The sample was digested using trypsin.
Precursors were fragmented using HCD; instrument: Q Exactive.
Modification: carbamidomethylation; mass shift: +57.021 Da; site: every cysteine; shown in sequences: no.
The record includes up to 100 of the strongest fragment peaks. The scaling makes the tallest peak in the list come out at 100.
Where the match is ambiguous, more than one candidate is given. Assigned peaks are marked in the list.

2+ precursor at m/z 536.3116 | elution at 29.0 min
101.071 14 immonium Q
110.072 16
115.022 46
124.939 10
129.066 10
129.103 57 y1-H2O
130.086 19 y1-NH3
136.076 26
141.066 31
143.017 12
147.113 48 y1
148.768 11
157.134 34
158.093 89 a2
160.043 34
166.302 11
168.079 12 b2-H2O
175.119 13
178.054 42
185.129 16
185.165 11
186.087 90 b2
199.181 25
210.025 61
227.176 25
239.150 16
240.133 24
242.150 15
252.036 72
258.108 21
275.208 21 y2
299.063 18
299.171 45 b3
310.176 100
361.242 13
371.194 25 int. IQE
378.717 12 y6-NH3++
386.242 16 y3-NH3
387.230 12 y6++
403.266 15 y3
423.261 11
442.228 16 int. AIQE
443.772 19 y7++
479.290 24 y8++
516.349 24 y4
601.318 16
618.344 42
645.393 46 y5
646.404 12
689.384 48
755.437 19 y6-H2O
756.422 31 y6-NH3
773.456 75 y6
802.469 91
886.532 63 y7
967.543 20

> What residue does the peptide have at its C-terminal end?
K = lysine.

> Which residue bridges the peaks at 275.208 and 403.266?
For a gap of 128.058, the match is glutamine (Q), with residue mass 128.059.

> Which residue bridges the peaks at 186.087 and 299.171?
They sit 113.084 apart, and that matches leucine or isoleucine (L/I) (residue mass 113.084).

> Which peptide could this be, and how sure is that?
NAIQEIQKK
Chance of being right: 99%

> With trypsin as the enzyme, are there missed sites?
1, namely after K8.

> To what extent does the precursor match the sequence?
Computed m/z 536.3115, giving +0.2 ppm error.